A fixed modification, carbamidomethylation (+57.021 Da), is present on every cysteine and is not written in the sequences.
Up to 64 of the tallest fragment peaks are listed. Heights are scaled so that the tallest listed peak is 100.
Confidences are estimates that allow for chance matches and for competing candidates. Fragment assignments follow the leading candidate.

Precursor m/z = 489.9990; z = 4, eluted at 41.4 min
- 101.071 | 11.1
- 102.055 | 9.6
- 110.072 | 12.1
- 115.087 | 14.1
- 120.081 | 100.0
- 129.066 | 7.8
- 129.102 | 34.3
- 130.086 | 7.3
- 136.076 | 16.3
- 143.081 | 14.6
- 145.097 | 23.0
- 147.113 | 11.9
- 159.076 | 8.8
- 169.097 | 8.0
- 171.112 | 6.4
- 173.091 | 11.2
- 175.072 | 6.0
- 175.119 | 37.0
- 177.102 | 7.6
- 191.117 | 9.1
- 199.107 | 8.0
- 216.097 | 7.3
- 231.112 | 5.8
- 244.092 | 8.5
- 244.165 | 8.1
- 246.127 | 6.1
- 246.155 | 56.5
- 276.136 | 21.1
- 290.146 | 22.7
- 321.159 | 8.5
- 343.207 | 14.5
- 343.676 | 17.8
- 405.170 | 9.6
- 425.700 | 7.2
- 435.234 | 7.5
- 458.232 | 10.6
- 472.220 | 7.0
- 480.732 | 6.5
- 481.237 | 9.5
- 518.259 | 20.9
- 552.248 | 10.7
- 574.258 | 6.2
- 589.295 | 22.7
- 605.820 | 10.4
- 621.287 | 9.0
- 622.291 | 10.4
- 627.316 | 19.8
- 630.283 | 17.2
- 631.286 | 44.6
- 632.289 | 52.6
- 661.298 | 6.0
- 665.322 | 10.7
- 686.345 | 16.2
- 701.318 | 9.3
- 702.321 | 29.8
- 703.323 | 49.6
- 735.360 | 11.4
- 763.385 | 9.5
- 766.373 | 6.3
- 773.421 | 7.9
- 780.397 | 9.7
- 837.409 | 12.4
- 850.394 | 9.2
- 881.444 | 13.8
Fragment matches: y1 +R at 175.119 | y2 +D at 290.146 | y3 +D at 405.170 | y4 +I at 518.259 | y5 +A at 589.295 | y6 +P at 686.345 | y6++ at 343.676 | b5 at 627.316 | b7++ +KN at 435.234 | b3-NH3++ at 191.117 | Imm-Q at 101.071
Rank 1: LRQNDKNVSDTPAIDDR
Match probability: 0.99
Modified residues: none | Elemental formula: C79H133N27O31 | Calculated monoisotopic mass: 1955.9661 Da | Mass error: +0.4 ppm | Cleavages seen: 8 of 16 | Protein's organism: Mus musculus | Measured neutral mass: 1955.967 Da

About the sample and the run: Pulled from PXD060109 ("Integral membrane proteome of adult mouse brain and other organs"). In terms of species, the sample is from Mus musculus. Sample details: genotype: wild type; material: lung; extract: integral membrane fraction (carbonate-extracted); time: adult. enzyme=trypsin.